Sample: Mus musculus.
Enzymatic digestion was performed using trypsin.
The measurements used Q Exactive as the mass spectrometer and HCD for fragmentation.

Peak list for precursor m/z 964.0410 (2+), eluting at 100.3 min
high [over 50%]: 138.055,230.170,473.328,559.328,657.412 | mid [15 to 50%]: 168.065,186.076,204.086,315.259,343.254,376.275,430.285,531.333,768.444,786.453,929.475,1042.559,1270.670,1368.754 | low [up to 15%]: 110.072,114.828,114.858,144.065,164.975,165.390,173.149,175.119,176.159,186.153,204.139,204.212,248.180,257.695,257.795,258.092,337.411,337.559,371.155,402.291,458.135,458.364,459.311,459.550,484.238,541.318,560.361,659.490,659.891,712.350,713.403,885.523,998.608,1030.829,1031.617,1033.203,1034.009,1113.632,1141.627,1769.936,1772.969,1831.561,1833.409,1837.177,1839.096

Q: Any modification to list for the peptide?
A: Affirmative: a TMT 6/10/11-plex tag on the N-terminus and a TMT 6/10/11-plex tag on K14.

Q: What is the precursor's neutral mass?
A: The calculation (m/z − 1.00728) × 2 returns 1926.067 Da.

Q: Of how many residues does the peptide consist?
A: It contains 14 residues.

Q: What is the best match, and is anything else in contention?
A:
- (+229.16)-LSEPGTDLVEPSPK(+229.16), 99%

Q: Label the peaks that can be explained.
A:
ion	m/z
y1	376.275
y2	473.328
y3	560.361
y4	657.412
y5	786.453
y6	885.523
y7	998.608
y8	1113.632
y11	1368.754
b1	343.254
b2	430.285
b3	559.328
b5	713.403
b7	929.475
b8	1042.559
b9	1141.627
b10	1270.670
y5-H2O	768.444
b3-H2O	541.318
a1	315.259
a2	402.291
a3	531.333
int(SEPG)	371.155
int(PGTDL)	484.238
intact tag	230.170

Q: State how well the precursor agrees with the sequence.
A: From the calculated m/z, 964.0431, an error of -2.1 ppm follows.

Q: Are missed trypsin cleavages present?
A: The peptide contains none.

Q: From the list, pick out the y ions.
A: y1, y2, y3, y4, y5, y6, y7, y8 and y11.